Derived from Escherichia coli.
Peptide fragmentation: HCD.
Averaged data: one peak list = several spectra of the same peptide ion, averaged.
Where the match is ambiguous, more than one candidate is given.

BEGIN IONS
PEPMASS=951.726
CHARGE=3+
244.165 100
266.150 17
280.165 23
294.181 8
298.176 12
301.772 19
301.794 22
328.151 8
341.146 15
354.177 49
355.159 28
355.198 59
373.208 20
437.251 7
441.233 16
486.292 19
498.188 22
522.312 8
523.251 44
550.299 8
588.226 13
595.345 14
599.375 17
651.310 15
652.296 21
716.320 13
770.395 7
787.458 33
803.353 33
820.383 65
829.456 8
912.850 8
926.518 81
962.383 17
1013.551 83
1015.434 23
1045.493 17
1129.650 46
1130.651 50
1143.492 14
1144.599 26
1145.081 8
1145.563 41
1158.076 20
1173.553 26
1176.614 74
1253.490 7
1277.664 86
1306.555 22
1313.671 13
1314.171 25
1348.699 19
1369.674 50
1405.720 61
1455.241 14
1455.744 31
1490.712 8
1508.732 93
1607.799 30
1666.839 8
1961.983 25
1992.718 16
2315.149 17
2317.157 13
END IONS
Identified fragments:
244.165 → y2 +PK
373.208 → y3 +E
486.292 → y4 +I
599.375 → y5 +L
926.518 → y8 +PTE
1013.551 → y9 +S
1176.614 → y10 +Y
1277.664 → y11 +T
1348.699 → y12 +A
1405.720 → y13 +G
1508.732 → y14 +C
1607.799 → y15 +V
355.198 → y3-H2O
1490.712 → y14-H2O
328.151 → PTE internal
341.146 → PDQ internal
441.233 → PTEL internal
Sequences that fit:
1. S(ph)PDQYGDNC(cam)EVCGATYSPTELIEPK [70%]
2. SPDQY(ph)GDNC(cam)EVCGATYSPTELIEPK [30%]
Same sequence; the site is what is uncertain.
Taxon: Escherichia coli